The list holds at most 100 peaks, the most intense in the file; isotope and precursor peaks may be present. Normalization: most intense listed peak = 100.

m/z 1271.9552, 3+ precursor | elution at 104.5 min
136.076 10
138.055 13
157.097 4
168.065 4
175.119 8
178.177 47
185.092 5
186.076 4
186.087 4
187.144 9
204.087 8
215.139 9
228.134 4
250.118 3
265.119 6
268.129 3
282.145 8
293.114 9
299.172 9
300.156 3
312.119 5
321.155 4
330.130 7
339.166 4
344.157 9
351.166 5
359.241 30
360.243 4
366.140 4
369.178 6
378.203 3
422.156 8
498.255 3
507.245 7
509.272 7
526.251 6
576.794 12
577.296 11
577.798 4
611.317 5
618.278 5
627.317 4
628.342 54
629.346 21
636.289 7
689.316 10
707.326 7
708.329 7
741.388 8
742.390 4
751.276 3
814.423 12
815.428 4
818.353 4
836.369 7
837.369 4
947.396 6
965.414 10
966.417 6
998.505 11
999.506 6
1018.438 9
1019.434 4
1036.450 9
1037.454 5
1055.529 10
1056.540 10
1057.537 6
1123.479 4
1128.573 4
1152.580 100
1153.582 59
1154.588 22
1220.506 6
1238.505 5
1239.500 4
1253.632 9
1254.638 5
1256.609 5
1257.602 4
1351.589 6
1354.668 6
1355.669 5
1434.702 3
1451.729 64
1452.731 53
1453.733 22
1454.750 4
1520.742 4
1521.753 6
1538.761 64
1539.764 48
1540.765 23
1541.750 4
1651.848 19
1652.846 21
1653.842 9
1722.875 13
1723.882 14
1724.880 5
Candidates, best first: {"TLYEEAEEASDISQQVANLAISPTTPGPSWPGDALR": 0.99}
Calculated mass: 3812.8381 Da | Error: +1.5 ppm | Explained intensity: 86% | Bond coverage: 24 of 35 | Source protein: Neurochondrin (Ncdn, Q9Z0E0) | Residues: 427-462
Marked peaks:
  136.076 Y immonium
  157.097 int SP-CO
  175.119 y1
  185.092 int SP
  186.087 int AN
  187.144 a2
  215.139 b2
  228.134 int QV
  265.119 int YE-CO
  282.145 int PTT-H2O
  293.114 int YE
  299.172 int QVA
  300.156 int PTT
  312.119 int EEA-H2O
  330.130 int EEA
  339.166 int PGPS
  344.157 int SQQ
  359.241 y3
  360.243 y3 M+1
  378.203 b3
  422.156 int YEE
  507.245 b4
  576.794 y11++
  577.296 y11++ M+1
  577.798 y11++ M+2
  611.317 y6-NH3
  618.278 b5-H2O
  627.317 y12++
  628.342 y6
  629.346 y6 M+1
  636.289 b5
  689.316 b6-H2O
  707.326 b6
  814.423 y7
  815.428 y7 M+1
  818.353 b7-H2O
  836.369 b7
  837.369 b7 M+1
  947.396 b8-H2O
  965.414 b8
  966.417 b8 M+1
  998.505 y9
  999.506 y9 M+1
  1018.438 b9-H2O
  1019.434 b9-H2O M+1
  1036.450 b9
  1037.454 b9 M+1
  1055.529 y10
  1056.540 y10 M+1
  1057.537 y10 M+2
  1123.479 b10
  1152.580 y11
  1153.582 y11 M+1
  1154.588 y11 M+2
  1220.506 b11-H2O
  1238.505 b11
  1239.500 b11 M+1
  1253.632 y12
  1254.638 y12 M+1
  1351.589 b12
  1354.668 y13
  1355.669 y13 M+1
  1434.702 y14-NH3
  1451.729 y14
  1452.731 y14 M+1
  1453.733 y14 M+2
  1520.742 y15-H2O
  1521.753 y15-H2O M+1
  1538.761 y15
  1539.764 y15 M+1
  1540.765 y15 M+2
  1651.848 y16
  1652.846 y16 M+1
  1653.842 y16 M+2
  1722.875 y17
  1723.882 y17 M+1
  1724.880 y17 M+2

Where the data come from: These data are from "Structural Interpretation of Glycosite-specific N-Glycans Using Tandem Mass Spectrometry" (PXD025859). Sample details: organism: Mus musculus; material: brain; treatment: hexosaminidase. Protease used: trypsin. Peptides were fragmented with HCD and the spectra were recorded on Orbitrap Fusion Lumos.